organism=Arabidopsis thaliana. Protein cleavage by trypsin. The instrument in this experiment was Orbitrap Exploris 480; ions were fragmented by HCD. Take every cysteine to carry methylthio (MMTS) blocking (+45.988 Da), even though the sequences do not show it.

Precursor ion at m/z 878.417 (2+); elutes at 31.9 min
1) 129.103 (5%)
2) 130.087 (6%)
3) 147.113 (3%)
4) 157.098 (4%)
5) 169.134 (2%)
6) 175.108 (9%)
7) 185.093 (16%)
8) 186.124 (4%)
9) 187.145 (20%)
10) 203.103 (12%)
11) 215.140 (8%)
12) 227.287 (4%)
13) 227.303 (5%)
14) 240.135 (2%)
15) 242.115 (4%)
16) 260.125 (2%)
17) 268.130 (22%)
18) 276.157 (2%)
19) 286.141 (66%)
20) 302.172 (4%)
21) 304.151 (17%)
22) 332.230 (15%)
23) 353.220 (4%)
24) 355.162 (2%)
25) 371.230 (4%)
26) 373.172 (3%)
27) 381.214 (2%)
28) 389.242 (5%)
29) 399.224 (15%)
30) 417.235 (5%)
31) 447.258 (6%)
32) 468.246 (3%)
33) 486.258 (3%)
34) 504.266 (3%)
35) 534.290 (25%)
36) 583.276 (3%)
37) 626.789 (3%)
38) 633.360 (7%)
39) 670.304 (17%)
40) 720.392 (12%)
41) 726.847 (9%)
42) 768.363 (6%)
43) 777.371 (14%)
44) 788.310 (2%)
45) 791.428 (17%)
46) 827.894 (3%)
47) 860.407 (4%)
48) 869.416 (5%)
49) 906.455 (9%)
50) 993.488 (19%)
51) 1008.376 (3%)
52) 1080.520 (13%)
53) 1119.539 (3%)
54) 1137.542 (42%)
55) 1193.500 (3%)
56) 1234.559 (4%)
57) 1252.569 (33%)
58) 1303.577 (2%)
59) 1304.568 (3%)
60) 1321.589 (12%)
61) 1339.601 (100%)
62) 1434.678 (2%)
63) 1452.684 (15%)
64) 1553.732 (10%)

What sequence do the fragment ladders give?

The uncharged mass of the precursor at m/z 878.417 (2+) is 1754.819 Da.

The y-ion series, read from the C-terminus, with a start of 19.018 (water plus a proton):
y1 147.113: +128.095 = K
y3 332.230: +185.117 = a gap (could be G + K, in either order)
y4 447.258: +115.028 = D
y5 534.290: +87.032 = S
y6 633.360: +99.070 = V
y7 720.392: +87.032 = S
y8 791.428: +71.036 = A
y9 906.455: +115.027 = D
y10 993.488: +87.033 = S
y11 1080.520: +87.032 = S
y12 1137.542: +57.022 = G
y13 1252.569: +115.027 = D
y14 1339.601: +87.032 = S
y15 1452.684: +113.083 = L/I
y16 1553.732: +101.048 = T
Gap from the last y ion to MH+: 202.09 = a gap (could be A + M, or T + T, in either order)

Starting from a proton (1.007), the b series reads from the N-terminus:
b2 203.103: +202.096 = a gap (could be A + M, or T + T, in either order)
b3 304.151: +101.048 = T
b4 417.235: +113.084 = L/I
b5 504.266: +87.031 = S

So far the sequence reads [202.096 Da]TLSDGSSDASVSD[185.117 Da]K, with masses in place of the unread parts. Leu and Ile weigh the same, so both are written L.

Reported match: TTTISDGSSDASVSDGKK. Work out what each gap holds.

202.096 = TT (calculated 202.095)
185.117 = GK (calculated 185.116)
Whole peptide: calculated 1754.817 Da, measured 1754.819.

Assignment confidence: almost certain, 99%
Assigned peaks: y1-H2O+ at 129.103; y1-NH3+ at 130.087; y1+ at 147.113; a2+ at 175.108; b2-H2O+ at 185.093; internal-GK at 186.124; internal-TI-CO at 187.145; b2+ at 203.103; internal-TI at 215.140; a3+ at 276.157; b3-H2O+ at 286.141; internal-TIS at 302.172; b3+ at 304.151; y3+ at 332.230; internal-ISDG at 373.172; a4+ at 389.242; b4-H2O+ at 399.224; b4+ at 417.235; y4+ at 447.258; b5-H2O+ at 486.258; b5+ at 504.266; y5+ at 534.290; y13++ at 626.789; y6+ at 633.360; y14++ at 670.304; y7+ at 720.392; y15++ at 726.847; y16-H2O++ at 768.363; y16++ at 777.371; y8+ at 791.428; y17++ at 827.894; precursor-H2O++ at 869.416; y9+ at 906.455; y10+ at 993.488; y11+ at 1080.520; y12-H2O+ at 1119.539; y12+ at 1137.542; y13-H2O+ at 1234.559; y13+ at 1252.569; y14-H2O+ at 1321.589; y14+ at 1339.601; y15-H2O+ at 1434.678; y15+ at 1452.684; y16+ at 1553.732